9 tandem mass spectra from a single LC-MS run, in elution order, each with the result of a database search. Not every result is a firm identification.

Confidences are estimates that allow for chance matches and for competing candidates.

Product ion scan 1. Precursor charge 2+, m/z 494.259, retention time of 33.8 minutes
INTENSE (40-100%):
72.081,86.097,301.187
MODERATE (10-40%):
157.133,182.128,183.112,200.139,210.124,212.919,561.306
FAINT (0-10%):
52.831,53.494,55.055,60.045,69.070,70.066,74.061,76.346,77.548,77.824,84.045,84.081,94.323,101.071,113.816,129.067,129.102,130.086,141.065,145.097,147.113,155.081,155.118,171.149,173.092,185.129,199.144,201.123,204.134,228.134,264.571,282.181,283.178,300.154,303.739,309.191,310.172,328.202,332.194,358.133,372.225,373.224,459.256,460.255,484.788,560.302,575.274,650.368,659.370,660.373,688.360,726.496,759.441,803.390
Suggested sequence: IADLDQNAK
Confidence: 99%
Assigned peaks:
m/z 147.113: y1
m/z 332.194: y3
m/z 460.255: y4
m/z 575.274: y5
m/z 688.360: y6
m/z 803.390: y7
m/z 185.129: b2
m/z 300.154: b3
m/z 129.102: y1-H2O
m/z 130.086: y1-NH3
m/z 200.139: y2-H2O
m/z 201.123: y2-NH3
m/z 157.133: a2
m/z 358.133: int DQN
m/z 84.045: Q-NH3 immonium
m/z 84.081: K-NH3 immonium
m/z 86.097: L/I immonium
m/z 101.071: Q immonium
Probably mixed in: QVVVTSAPGK, 2+, precursor 493.29. Ions: y2 204.134, b2 228.134, y3 301.187, y4 372.225, y5 459.256, y6 560.302, y7 659.370

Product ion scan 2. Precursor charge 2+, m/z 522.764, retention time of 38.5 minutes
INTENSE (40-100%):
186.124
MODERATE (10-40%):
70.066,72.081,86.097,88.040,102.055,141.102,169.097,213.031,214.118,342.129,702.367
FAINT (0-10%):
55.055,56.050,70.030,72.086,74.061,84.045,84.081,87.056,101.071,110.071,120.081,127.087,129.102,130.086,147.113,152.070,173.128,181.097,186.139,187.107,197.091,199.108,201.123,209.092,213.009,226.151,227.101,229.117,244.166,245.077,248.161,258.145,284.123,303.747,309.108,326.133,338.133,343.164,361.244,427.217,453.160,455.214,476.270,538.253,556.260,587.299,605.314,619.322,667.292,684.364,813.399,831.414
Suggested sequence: NVEPEDLTK
Confidence: 99%
Assigned peaks:
m/z 147.113: y1
m/z 248.161: y2
m/z 361.244: y3
m/z 476.270: y4
m/z 605.314: y5
m/z 702.367: y6
m/z 831.414: y7
m/z 214.118: b2
m/z 343.164: b3
m/z 129.102: y1-H2O
m/z 130.086: y1-NH3
m/z 587.299: y5-H2O
m/z 813.399: y7-H2O
m/z 197.091: b2-NH3
m/z 326.133: b3-NH3
m/z 87.056: a1
m/z 186.124: a2
m/z 199.108: int EP-CO
m/z 201.123: int VE-CO
m/z 209.092: int EP-H2O
m/z 227.101: int EP
m/z 229.117: int VE
m/z 245.077: int ED
m/z 342.129: int PED
m/z 455.214: int VEPE
m/z 556.260: int PEDLT
m/z 70.066: P immonium
m/z 72.081: V immonium
m/z 74.061: T immonium
m/z 84.045: E-H2O immonium
m/z 84.081: K-NH3 immonium
m/z 86.097: L/I immonium
m/z 88.040: D immonium
m/z 102.055: E immonium

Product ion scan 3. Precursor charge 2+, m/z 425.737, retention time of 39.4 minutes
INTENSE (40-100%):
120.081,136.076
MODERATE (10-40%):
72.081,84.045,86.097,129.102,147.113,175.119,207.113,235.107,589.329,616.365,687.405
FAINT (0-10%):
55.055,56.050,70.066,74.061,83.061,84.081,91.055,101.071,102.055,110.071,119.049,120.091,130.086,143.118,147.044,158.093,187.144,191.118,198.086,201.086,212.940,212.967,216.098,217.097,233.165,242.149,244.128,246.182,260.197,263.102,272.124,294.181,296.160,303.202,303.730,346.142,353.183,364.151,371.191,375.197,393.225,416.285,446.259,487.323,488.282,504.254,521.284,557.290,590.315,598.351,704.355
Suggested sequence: YAEALGVK
Confidence: 99%
Assigned peaks:
m/z 147.113: y1
m/z 246.182: y2
m/z 303.202: y3
m/z 416.285: y4
m/z 487.323: y5
m/z 616.365: y6
m/z 687.405: y7
m/z 235.107: b2
m/z 364.151: b3
m/z 704.355: b7
m/z 129.102: y1-H2O
m/z 130.086: y1-NH3
m/z 598.351: y6-H2O
m/z 217.097: b2-H2O
m/z 346.142: b3-H2O
m/z 207.113: a2
m/z 201.086: int AE
m/z 242.149: int ALG
m/z 272.124: int AEA
m/z 371.191: int EALG
m/z 72.081: V immonium
m/z 84.045: E-H2O immonium
m/z 84.081: K-NH3 immonium
m/z 86.097: L/I immonium
m/z 102.055: E immonium
m/z 136.076: Y immonium

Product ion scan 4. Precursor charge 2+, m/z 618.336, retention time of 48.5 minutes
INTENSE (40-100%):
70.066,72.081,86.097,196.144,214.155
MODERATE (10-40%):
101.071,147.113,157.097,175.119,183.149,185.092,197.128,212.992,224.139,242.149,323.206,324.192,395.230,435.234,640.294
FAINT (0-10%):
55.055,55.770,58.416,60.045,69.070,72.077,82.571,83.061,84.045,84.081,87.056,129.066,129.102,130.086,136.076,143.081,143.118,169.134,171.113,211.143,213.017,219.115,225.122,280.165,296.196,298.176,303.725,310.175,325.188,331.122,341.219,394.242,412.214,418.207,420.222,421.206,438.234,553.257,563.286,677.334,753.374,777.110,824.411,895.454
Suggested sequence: QIVAALSDQYK
Confidence: 99%
Assigned peaks:
m/z 147.113: y1
m/z 310.175: y2
m/z 438.234: y3
m/z 553.257: y4
m/z 640.294: y5
m/z 753.374: y6
m/z 824.411: y7
m/z 895.454: y8
m/z 242.149: b2
m/z 341.219: b3
m/z 129.102: y1-H2O
m/z 130.086: y1-NH3
m/z 420.222: y3-H2O
m/z 421.206: y3-NH3
m/z 224.139: b2-H2O
m/z 225.122: b2-NH3
m/z 323.206: b3-H2O
m/z 324.192: b3-NH3
m/z 394.242: b4-H2O
m/z 395.230: b4-NH3
m/z 101.071: a1
m/z 214.155: a2
m/z 143.081: int AA
m/z 143.118: int VA-CO
m/z 171.113: int VA
m/z 331.122: int SDQ
m/z 60.045: S immonium
m/z 72.081: V immonium
m/z 84.045: Q-NH3 immonium
m/z 84.081: K-NH3 immonium
m/z 86.097: L/I immonium
m/z 136.076: Y immonium

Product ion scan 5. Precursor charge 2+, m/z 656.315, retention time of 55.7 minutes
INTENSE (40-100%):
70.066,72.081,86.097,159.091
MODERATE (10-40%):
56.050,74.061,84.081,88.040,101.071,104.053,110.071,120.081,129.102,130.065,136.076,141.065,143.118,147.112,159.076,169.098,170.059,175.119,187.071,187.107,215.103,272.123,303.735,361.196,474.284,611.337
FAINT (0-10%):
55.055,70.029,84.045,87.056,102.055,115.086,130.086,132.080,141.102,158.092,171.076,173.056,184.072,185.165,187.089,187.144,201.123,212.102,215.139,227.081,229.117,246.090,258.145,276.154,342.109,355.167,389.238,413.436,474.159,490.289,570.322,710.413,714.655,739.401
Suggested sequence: WGDDQVHIWR
Confidence: 99%
Assigned peaks:
m/z 175.119: y1
m/z 361.196: y2
m/z 474.284: y3
m/z 611.337: y4
m/z 710.413: y5
m/z 474.159: b4
m/z 158.092: y1-NH3
m/z 72.081: V immonium
m/z 84.045: Q-NH3 immonium
m/z 86.097: L/I immonium
m/z 88.040: D immonium
m/z 101.071: Q immonium
m/z 110.071: H immonium
m/z 159.091: W immonium

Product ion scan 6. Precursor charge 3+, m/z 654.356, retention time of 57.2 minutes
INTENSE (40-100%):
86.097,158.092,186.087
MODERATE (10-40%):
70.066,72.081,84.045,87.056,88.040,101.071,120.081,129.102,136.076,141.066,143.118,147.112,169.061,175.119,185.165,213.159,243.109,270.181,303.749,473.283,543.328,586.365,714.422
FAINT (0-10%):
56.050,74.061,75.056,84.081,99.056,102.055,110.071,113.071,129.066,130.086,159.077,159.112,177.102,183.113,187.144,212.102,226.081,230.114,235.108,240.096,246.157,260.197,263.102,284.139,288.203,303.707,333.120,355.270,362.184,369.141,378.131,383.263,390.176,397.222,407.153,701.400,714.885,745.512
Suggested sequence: LVGIYTAGSQQEGALGQIR
Confidence: 90%
Assigned peaks:
m/z 175.119: y1
m/z 288.203: y2
m/z 473.283: y4
m/z 586.365: y5
m/z 714.422: y7
m/z 213.159: b2
m/z 270.181: b3
m/z 383.263: b4
m/z 158.092: y1-NH3
m/z 185.165: a2
m/z 355.270: a4
m/z 212.102: int TAG-H2O
m/z 230.114: int TAG
m/z 72.081: V immonium
m/z 74.061: T immonium
m/z 84.045: E-H2O immonium
m/z 86.097: L/I immonium
m/z 101.071: Q immonium
m/z 102.055: E immonium
m/z 136.076: Y immonium
Probably mixed in: NAGFTDGTPWLK, 2+, precursor 653.83. Ions: y1 147.112, b2 186.087, b3 243.109, y2 260.197, b4 390.176, y4 543.328, y6 701.400

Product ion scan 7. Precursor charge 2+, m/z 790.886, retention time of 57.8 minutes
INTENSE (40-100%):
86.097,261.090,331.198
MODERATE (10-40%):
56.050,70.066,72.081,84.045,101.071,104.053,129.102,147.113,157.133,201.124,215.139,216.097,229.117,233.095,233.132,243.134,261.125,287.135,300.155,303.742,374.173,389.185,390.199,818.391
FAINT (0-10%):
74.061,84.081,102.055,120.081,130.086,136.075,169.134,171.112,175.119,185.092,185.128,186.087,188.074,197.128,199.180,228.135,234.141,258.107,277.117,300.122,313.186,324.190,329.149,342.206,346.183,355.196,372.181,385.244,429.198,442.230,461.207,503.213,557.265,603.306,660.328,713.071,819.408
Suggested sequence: MELEFLGTGSGQPSK
Confidence: 99%
Assigned peaks:
m/z 147.113: y1
m/z 234.141: y2
m/z 331.198: y3
m/z 603.306: y6
m/z 660.328: y7
m/z 818.391: y9
m/z 261.090: b2
m/z 374.173: b3
m/z 503.213: b4
m/z 129.102: y1-H2O
m/z 130.086: y1-NH3
m/z 313.186: y3-H2O
m/z 442.230: y4-NH3
m/z 372.181: y8-H2O++
m/z 233.095: a2
m/z 346.183: a3
m/z 171.112: int LG
m/z 185.092: int PS
m/z 186.087: int GQ
m/z 215.139: int EL-CO
m/z 216.097: int GTG
m/z 243.134: int EL
m/z 277.117: int EF
m/z 390.199: int LEF
m/z 70.066: P immonium
m/z 74.061: T immonium
m/z 84.045: E-H2O immonium
m/z 84.081: K-NH3 immonium
m/z 86.097: L/I immonium
m/z 101.071: Q immonium
m/z 102.055: E immonium
m/z 104.053: M immonium
m/z 120.081: F immonium

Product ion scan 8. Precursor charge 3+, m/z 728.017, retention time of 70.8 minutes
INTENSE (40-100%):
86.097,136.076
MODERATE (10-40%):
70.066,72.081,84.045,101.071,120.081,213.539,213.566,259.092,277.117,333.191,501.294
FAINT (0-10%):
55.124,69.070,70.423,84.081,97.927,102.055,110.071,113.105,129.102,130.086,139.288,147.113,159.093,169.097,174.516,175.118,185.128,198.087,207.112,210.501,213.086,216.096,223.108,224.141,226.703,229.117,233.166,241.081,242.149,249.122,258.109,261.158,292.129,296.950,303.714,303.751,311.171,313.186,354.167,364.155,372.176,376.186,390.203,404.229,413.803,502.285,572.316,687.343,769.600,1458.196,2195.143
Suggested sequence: EELFEVIQSYQEDAPAWK
Confidence: 90%
Assigned peaks:
m/z 147.113: y1
m/z 333.191: y2
m/z 404.229: y3
m/z 572.316: y5
m/z 687.343: y6
m/z 259.092: b2
m/z 372.176: b3
m/z 129.102: y1-H2O
m/z 130.086: y1-NH3
m/z 241.081: b2-H2O
m/z 354.167: b3-H2O
m/z 102.055: a1
m/z 169.097: int AP
m/z 198.087: int QS-H2O
m/z 216.096: int QS
m/z 229.117: int EV
m/z 233.166: int LF-CO
m/z 242.149: int IQ
m/z 249.122: int FE-CO
m/z 258.109: int QE
m/z 261.158: int LF
m/z 277.117: int FE
m/z 292.129: int YQ
m/z 376.186: int FEV
m/z 390.203: int ELF
m/z 70.066: P immonium
m/z 72.081: V immonium
m/z 84.045: E-H2O immonium
m/z 84.081: K-NH3 immonium
m/z 86.097: L/I immonium
m/z 101.071: Q immonium
m/z 120.081: F immonium
m/z 136.076: Y immonium
m/z 159.093: W immonium

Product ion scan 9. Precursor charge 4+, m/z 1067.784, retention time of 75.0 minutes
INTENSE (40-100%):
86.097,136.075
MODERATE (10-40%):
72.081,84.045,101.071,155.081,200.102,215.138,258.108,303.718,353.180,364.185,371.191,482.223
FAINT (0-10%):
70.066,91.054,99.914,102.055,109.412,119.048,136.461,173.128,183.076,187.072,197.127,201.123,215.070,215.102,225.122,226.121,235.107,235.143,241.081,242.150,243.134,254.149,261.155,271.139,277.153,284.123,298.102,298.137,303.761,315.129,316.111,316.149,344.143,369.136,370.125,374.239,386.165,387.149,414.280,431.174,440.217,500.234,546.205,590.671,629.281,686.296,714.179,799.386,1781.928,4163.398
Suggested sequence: ELQEEGLYVDSLDDLYAQADAISLYVPGVPENHHLINK
Confidence: 60%
Assigned peaks:
m/z 261.155: y2
m/z 374.239: y3
m/z 243.134: b2
m/z 371.191: b3
m/z 500.234: b4
m/z 629.281: b5
m/z 686.296: b6
m/z 799.386: b7
m/z 225.122: b2-H2O
m/z 353.180: b3-H2O
m/z 482.223: b4-H2O
m/z 102.055: a1
m/z 215.138: a2
m/z 155.081: int PG
m/z 173.128: int SL-CO
m/z 187.072: int EG
m/z 197.127: int VP
m/z 200.102: int AQ
m/z 201.123: int SL
m/z 215.102: int VD
m/z 235.107: int YA
m/z 242.150: int LQ
m/z 254.149: int VPG
m/z 258.108: int QE
m/z 271.139: int AQA
m/z 277.153: int LY
m/z 298.102: int EEG-H2O
m/z 298.137: int DSL-H2O
m/z 315.129: int QAD
m/z 316.111: int EEG
m/z 316.149: int DSL
m/z 344.143: int LDD
m/z 364.185: int SLY
m/z 386.165: int AQAD
m/z 387.149: int QEE
m/z 431.174: int DSLD
m/z 440.217: int VPEN
m/z 70.066: P immonium
m/z 72.081: V immonium
m/z 84.045: E-H2O immonium
m/z 86.097: L/I immonium
m/z 101.071: Q immonium
m/z 136.075: Y immonium

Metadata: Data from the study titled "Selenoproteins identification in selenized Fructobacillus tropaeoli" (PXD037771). Derived from Fructobacillus tropaeoli. Experimental condition: strain: CRL 2034; material: cell-free extract; medium: MRSf; time: 24 h growth; extract: size-exclusion chromatography selenium peak fraction, trypsin digest. Proteins were proteolysed with trypsin. Spectra from Q Exactive HF, fragmentation method HCD.